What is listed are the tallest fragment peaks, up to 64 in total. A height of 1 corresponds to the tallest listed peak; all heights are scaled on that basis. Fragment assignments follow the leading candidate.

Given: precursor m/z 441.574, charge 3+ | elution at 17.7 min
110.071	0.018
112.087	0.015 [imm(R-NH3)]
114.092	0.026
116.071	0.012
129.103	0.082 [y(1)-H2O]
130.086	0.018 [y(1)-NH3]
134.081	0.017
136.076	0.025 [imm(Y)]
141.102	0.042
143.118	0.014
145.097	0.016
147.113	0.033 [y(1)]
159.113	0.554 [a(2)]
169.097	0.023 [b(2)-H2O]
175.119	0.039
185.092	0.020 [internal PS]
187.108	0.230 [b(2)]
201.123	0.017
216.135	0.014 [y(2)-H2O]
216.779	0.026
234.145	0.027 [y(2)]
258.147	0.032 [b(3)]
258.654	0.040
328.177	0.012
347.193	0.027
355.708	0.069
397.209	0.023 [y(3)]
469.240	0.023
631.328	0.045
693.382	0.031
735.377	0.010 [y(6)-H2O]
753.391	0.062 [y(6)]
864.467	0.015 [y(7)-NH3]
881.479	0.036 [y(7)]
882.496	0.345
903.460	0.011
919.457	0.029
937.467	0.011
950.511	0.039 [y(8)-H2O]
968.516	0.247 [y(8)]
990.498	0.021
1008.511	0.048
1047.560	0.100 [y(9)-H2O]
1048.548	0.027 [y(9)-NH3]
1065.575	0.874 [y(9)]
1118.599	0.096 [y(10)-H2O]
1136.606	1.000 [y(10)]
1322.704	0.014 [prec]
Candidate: SVAPSKAREYSK
Probability: 0.99
Bond coverage: 8 of 11
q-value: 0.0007
Species: Homo sapiens
Measured neutral mass: 1321.700 Da

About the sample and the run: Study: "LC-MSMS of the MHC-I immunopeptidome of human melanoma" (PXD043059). Sampled organism(s): Homo sapiens. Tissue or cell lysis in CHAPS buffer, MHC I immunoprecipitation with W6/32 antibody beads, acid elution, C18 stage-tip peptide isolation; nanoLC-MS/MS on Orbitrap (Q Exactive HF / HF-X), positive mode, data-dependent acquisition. Recorded for this sample: extract: MHC class I immunoprecipitated peptides. No enzymatic digestion preceded the measurement of these peptides.